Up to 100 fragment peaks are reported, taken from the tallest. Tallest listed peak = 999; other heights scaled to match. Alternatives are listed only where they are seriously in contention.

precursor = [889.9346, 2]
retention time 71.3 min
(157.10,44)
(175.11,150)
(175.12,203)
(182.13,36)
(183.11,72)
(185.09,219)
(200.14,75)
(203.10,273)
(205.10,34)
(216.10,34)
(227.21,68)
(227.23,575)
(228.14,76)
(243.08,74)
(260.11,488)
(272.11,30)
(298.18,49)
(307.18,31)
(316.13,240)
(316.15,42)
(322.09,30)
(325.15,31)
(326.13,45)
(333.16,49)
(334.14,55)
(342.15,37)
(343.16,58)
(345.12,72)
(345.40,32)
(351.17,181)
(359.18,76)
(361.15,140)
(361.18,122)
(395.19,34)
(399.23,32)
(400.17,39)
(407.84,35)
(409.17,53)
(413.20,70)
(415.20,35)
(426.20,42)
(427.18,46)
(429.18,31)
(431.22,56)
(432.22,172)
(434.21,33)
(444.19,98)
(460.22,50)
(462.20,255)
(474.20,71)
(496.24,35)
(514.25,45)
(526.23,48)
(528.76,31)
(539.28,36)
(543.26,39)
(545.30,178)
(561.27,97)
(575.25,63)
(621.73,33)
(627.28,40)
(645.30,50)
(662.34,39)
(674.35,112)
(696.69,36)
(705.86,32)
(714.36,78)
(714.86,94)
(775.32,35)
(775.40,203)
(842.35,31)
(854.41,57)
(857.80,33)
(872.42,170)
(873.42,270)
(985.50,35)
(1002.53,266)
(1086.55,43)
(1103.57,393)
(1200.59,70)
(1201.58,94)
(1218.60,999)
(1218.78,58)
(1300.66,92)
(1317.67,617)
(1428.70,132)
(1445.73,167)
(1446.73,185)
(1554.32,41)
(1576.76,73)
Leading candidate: TTMQVDTLNTELAGER
Estimated probability: 0.99
Runners-up: none
Modified residues: none; Chemical formula: C72H123N21O29S; Monoisotopic mass: 1777.8516 Da; Bond coverage: 12 of 15; Source protein: Myosin-10 isoform X1 (myh10, A0A8M3BA62); Taxon: Danio rerio; Measured neutral mass: 1777.855 Da; Stretches of unproven order: L8-N9, G14-E15
Peak assignments: 175.12: y1, 361.18: y3, 432.22: y4, 545.30: y5, 674.35: y6, 775.40: y7, 1002.53: y9, 1103.57: y10, 1218.60: y11, 1317.67: y12, 1445.73: y13, 1576.76: y14, 203.10: b2, 334.14: b3, 462.20: b4, 561.27: b5, 415.20: y4-NH3, 985.50: y9-NH3, 1086.55: y10-NH3, 1200.59: y11-H2O, 1201.58: y11-NH3, 1428.70: y13-NH3, 714.36: y13-H2O++, 714.86: y13-NH3++, 185.09: b2-H2O, 316.13: b3-H2O, 444.19: b4-H2O, 543.26: b5-H2O, 872.42: b8-H2O, 175.11: a2, 434.21: a4, 200.14: internal QV-CO, 216.10: internal NT, 228.14: internal QV, 260.11: internal MQ, 316.15: internal VDT, 343.16: internal QVD, 359.18: internal MQV, 361.15: internal TMQ, 460.22: internal TMQV, 474.20: internal MQVD, 1446.73: y13 isotope

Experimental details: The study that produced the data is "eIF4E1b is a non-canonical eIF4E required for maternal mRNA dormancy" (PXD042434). Source organism: Danio rerio. For digestion, trypsin was used. The spectra were recorded with HCD fragmentation.